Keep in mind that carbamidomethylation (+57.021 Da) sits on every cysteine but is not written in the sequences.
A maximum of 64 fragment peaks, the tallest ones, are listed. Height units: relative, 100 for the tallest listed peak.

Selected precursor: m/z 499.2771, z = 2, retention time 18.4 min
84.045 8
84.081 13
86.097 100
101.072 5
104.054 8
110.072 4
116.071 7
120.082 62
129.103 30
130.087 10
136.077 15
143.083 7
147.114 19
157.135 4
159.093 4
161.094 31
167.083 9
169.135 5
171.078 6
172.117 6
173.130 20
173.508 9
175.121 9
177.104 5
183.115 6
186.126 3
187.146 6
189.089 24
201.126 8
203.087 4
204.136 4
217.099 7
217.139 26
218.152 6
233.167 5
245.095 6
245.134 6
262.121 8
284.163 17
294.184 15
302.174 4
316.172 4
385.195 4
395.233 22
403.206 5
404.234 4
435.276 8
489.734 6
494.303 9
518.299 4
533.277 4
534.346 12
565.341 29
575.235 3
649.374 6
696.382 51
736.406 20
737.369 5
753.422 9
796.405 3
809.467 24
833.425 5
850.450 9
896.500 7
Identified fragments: imm. K-NH3 = 84.081, imm. L/I = 86.097, imm. M = 104.054, imm. F = 120.082, y(1)-H2O = 129.103, y(1)-NH3 = 130.087, y(1) = 147.114, a(2) = 217.139, b(2) = 245.134, y(4) = 494.303, y(7) = 753.422, b(8)-H2O = 833.425
Sequence: MITASFLSK
Assignment confidence: 0.90
Formula: C45H76N10O13S | Matched intensity: 37% | Stretches of unproven order: M1-I2, T3-S5, F6-S8

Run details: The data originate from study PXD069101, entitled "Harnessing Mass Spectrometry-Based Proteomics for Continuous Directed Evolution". The sample originates from Saccharomyces cerevisiae. Sample details: method: nano C18 LC, Orbitrap Fusion DDA, label-free. Proteolysis: trypsin. Dissociation method: HCD.